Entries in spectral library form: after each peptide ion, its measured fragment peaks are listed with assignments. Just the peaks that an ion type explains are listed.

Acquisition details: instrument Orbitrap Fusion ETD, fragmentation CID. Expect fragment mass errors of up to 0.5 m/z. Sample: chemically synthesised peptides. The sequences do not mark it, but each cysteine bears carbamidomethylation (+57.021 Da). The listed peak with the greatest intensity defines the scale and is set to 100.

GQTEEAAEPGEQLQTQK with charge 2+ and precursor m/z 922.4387
-----
* (504.31,2) y4
* (617.38,2) y5
* (669.25,6) b7-H2O
* (687.28,8) b7
* (727.34,3) y6-H2O
* (745.40,6) y6
* (798.33,18) b8-H2O
* (816.38,37) b8
* (817.37,5) b8 13C
* (874.45,2) y7
* (1010.44,2) y9-H2O
* (1028.56,100) y9
* (1029.53,17) y9 13C
* (1099.52,4) b11
* (1139.64,3) y10-H2O
* (1157.57,19) y10
* (1158.59,5) y10 13C
* (1228.58,8) y11
* (1229.76,2) y11 13C
* (1299.62,6) y12
* (1340.56,4) b13
* (1428.72,3) y13
* (1468.64,6) b14
-----
Conf.: almost certain, 99%

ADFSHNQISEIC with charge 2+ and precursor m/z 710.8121
-----
* (292.13,27) y2
* (490.27,4) y4-H2O
* (508.19,36) y4
* (509.25,4) y4 13C
* (556.38,20) b10-H2O²⁺
* (565.33,39) b10²⁺
* (603.36,4) y5-H2O
* (617.85,8) y10²⁺
* (621.19,10) y5
* (621.87,49) b11²⁺
* (701.66,43) p-H2O²⁺
* (800.34,14) b7
* (913.39,73) b8
* (914.43,12) b8 13C
* (1000.47,21) y8 or b9
* (1111.55,8) b10-H2O
* (1129.47,69) b10
* (1130.48,11) b10 13C
* (1225.50,5) b11-NH3
* (1242.54,100) b11
* (1243.54,20) b11 13C
-----
Conf.: almost certain, 99%

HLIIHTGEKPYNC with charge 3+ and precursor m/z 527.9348
-----
* (179.05,3) y1
* (251.12,4) b2
* (358.23,4) b6²⁺
* (477.28,4) b4
* (522.14,100) p-H2O³⁺
* (614.31,3) b5
* (645.48,3) b11²⁺
* (723.05,5) y12²⁺
* (867.39,3) y7
* (968.40,2) y8
-----
Conf.: almost certain, 99%

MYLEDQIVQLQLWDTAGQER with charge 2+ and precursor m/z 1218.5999
-----
* (489.22,40) y4
* (560.28,54) y5
* (661.36,33) y6
* (776.41,73) y7
* (893.41,31) b7
* (962.45,85) y8
* (963.40,39) y8 13C
* (974.51,90) b8-H2O
* (975.52,37) b8-H2O 13C
* (992.55,37) b8
* (1075.49,86) y9
* (1076.48,48) y9 13C
* (1102.51,100) b9-H2O
* (1103.47,54) b9-H2O 13C
* (1120.56,25) b9
* (1203.57,77) y10
* (1204.53,36) y10 13C
* (1233.63,26) b10
* (1316.64,73) y11
* (1317.65,42) y11 13C
* (1343.65,77) b11-H2O
* (1344.71,44) b11-H2O 13C
* (1361.63,25) b11
* (1444.72,84) y12
* (1445.70,55) y12 13C
* (1474.78,40) b12
* (1475.76,31) b12 13C
* (1543.76,52) y13
* (1544.74,48) y13 13C
* (1660.86,29) b13
* (1661.86,23) b13 13C
* (1947.80,27) b16
-----
Conf.: almost certain, 99%